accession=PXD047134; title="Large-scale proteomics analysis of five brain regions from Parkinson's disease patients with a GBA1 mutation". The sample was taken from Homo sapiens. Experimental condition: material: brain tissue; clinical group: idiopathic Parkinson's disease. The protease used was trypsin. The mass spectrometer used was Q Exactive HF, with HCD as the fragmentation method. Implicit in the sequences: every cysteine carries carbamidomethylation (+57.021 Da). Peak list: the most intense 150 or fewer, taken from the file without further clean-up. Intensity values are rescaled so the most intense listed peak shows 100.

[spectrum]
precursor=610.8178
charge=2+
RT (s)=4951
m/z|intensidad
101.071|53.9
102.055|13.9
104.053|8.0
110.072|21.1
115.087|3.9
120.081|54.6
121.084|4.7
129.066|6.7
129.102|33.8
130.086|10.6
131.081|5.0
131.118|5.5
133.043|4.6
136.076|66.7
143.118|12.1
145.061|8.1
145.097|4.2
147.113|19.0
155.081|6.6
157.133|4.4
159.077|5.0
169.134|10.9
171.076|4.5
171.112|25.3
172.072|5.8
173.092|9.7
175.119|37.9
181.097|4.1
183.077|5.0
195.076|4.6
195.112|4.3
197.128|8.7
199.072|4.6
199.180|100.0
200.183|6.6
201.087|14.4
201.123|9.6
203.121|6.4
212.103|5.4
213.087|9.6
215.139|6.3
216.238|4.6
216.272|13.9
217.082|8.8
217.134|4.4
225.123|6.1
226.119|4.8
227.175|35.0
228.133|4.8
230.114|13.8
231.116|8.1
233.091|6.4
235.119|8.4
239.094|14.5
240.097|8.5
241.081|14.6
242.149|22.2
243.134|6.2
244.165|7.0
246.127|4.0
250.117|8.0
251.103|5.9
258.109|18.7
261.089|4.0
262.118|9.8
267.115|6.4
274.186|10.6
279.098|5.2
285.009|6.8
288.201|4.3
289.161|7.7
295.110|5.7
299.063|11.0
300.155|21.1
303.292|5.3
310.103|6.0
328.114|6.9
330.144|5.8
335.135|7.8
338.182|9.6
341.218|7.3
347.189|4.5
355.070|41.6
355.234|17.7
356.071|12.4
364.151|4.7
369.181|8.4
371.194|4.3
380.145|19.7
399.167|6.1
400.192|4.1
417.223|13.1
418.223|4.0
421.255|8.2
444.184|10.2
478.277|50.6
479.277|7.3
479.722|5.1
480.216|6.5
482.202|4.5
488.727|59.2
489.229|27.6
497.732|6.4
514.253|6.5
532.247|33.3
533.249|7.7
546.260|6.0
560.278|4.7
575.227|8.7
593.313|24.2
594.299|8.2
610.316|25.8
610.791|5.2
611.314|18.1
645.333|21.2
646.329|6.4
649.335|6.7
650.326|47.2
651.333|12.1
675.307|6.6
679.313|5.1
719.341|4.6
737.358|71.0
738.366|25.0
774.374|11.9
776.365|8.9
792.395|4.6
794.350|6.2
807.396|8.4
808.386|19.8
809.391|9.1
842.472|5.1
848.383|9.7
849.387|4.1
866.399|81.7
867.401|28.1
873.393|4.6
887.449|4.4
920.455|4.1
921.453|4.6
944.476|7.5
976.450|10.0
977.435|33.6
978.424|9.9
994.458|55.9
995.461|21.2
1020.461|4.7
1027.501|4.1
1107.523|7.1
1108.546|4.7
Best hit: LLQESGN(deam)GFVR [almost certain]
Modified residues: deamidation on N7
Calculated mass: 1219.6197 Da
Precursor mass error: +1.1 ppm
Bonds covered: 8 of 10
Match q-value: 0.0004
Precursor neutral mass: 1219.621 Da
Peaks accounted for:
175.119: y1+
274.186: y2+
421.255: y3+
478.277: y4+
650.326: y6+
737.358: y7+
369.181: y7++
866.399: y8+
994.458: y9+
497.732: y9++
227.175: b2+
355.234: b3+
719.341: y7-H2O+
848.383: y8-H2O+
976.450: y9-H2O+
977.435: y9-NH3+
488.727: y9-H2O++
199.180: a2+
145.061: int(SG)
199.072: int(ES-H2O)
217.082: int(ES)
230.114: int(QE-CO)
240.097: int(QE-H2O)
242.149: int(LQ)
258.109: int(QE)
371.194: int(LQE)
101.071: immonium Q
102.055: immonium E
120.081: immonium F
121.084: immonium F 13C
200.183: a2+ 13C
479.277: y4+ 13C
489.229: y9-H2O++ 13C
651.333: y6+ 13C
738.366: y7+ 13C
849.387: y8-H2O+ 13C
867.401: y8+ 13C
995.461: y9+ 13C